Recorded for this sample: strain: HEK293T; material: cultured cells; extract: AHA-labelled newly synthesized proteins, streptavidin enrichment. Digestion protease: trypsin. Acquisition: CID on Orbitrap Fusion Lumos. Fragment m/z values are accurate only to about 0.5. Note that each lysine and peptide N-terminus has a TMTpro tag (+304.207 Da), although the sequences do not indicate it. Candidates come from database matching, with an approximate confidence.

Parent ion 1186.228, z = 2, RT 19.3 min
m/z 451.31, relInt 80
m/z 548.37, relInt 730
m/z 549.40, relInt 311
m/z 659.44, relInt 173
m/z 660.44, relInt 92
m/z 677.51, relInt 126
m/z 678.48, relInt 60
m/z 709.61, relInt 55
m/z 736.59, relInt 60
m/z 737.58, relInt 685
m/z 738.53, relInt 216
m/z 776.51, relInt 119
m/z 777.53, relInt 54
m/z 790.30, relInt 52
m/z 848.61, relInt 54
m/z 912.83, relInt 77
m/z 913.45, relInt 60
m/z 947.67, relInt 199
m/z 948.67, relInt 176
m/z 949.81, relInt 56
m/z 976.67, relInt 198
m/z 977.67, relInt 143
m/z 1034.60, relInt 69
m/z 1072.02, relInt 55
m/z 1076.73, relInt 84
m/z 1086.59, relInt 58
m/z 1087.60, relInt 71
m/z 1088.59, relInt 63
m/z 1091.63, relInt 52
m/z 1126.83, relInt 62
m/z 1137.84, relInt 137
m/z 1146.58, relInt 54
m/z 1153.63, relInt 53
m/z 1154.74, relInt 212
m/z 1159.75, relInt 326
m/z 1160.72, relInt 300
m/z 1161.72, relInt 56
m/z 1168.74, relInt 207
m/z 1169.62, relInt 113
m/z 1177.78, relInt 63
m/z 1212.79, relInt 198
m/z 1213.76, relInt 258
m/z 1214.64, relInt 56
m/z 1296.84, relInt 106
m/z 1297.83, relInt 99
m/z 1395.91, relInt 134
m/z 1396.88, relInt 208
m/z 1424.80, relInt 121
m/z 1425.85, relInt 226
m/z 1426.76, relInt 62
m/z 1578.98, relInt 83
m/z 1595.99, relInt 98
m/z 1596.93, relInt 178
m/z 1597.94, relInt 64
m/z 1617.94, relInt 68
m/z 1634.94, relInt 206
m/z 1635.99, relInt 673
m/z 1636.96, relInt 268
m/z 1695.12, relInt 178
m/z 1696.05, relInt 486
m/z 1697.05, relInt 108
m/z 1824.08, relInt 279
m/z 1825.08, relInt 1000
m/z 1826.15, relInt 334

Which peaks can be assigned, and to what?
451.31 = y(1) +K, 548.37 = y(2) +P, 677.51 = y(3) +E, 776.51 = y(4) +V, 976.67 = y(6) +SI, 1212.79 = y(8) +HV, 1424.80 = y(10) +PD, 1634.94 = y(12) +PL, 737.58 = b(1) +K, 947.67 = b(3) +PL, 1159.75 = b(5) +PD, 1296.84 = b(6) +H, 1395.91 = b(7) +V, 1595.99 = b(9) +SI, 1695.12 = b(10) +V, 1824.08 = b(11) +E, 659.44 = y(3)-H2O, 1617.94 = y(12)-NH3, 1578.98 = b(9)-NH3, 709.61 = a(1), 549.40 = y(2) 13C, 678.48 = y(3) 13C, 738.53 = b(1) 13C, 777.53 = y(4) 13C, 977.67 = y(6) 13C, 1160.72 = b(5) 13C, 1297.83 = b(6) 13C

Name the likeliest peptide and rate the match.
#1 KPLPDHVSIVEPK (prob. 0.99)

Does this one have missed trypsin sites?
No site was missed.

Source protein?
Small ribosomal subunit protein uS3 (RPS3, P23396), residues 202 to 214.

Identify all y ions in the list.
y1, y2, y3, y4, y6, y8, y10 and y12.

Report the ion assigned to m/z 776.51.
The ion y(4) gives the peak at m/z 776.51; it corresponds to the last 4 residues (VEPK), charge 1+.